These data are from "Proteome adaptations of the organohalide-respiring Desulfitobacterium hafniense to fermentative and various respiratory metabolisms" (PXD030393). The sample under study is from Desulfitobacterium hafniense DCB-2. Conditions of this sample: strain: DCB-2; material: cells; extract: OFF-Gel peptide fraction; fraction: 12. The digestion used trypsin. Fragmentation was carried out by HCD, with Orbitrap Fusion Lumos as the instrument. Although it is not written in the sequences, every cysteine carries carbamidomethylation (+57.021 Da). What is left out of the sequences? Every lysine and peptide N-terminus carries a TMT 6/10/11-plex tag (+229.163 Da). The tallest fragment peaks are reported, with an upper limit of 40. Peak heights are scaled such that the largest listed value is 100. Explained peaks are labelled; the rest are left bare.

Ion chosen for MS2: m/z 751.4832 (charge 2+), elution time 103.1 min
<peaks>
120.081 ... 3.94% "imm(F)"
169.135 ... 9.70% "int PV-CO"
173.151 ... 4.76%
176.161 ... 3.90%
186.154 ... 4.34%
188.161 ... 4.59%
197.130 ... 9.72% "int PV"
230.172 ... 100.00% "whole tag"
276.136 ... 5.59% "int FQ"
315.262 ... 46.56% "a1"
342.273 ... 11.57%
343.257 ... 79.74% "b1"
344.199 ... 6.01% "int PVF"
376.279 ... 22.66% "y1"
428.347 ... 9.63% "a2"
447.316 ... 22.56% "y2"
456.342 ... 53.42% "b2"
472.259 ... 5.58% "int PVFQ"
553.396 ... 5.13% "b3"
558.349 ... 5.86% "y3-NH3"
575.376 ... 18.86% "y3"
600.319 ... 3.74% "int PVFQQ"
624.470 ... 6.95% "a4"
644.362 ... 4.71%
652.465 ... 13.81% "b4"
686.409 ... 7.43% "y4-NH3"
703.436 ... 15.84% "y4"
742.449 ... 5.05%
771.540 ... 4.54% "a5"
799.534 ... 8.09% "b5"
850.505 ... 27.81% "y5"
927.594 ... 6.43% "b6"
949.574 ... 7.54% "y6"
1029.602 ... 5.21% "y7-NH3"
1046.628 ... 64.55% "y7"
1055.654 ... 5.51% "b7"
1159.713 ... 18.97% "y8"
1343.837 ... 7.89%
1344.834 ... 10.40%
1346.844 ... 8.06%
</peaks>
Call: ILPVFQQAK
Est. probability: 0.99
Mods: only the fixed ones
Formula: C66[13C]8H122N14[15N]2O16
Theoretical neutral mass: 1500.9434 Da
Precursor error: +5.6 ppm
Backbone bonds with an ion: 8 of 8
Protein match: Band 7 protein (Dhaf_3314, B8G2I2)
Specificity: one end was not made by the enzyme
Stretches of unproven order: none